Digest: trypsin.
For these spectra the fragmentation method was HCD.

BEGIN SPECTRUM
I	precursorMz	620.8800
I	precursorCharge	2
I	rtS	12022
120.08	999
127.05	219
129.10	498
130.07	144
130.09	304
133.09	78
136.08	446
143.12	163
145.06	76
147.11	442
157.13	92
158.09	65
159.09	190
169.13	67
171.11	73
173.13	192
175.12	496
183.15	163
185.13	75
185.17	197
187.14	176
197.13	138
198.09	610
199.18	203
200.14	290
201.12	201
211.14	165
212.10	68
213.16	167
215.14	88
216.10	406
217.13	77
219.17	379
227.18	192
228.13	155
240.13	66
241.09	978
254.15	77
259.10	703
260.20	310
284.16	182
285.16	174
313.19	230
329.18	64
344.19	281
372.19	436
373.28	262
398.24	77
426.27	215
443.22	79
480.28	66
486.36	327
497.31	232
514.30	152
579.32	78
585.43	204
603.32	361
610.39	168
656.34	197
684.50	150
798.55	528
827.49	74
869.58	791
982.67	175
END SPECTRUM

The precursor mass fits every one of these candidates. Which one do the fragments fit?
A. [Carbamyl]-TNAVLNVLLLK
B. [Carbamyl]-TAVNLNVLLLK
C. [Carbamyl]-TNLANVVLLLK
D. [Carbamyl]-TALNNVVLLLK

Candidate C. b and y ions matched: 9 for A, 8 for B, 14 for C and 12 for D.

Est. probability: 0.99
Marked peaks: {"y_1": 147.11, "y_2": 260.20, "y_3": 373.28, "y_4": 486.36, "y_5": 585.43, "y_6": 684.50, "y_7": 798.55, "y_8": 869.58, "y_9": 982.67, "b_1": 145.06, "b_2": 259.10, "b_3": 372.19, "b_4": 443.22, "b_6": 656.34, "y_1-H2O": 129.10, "y_1-NH3": 130.09, "b_2-H2O": 241.09, "a_3": 344.19, "int ANV": 285.16, "int NVV": 313.19, "int LANV": 398.24, "int NVVL": 426.27}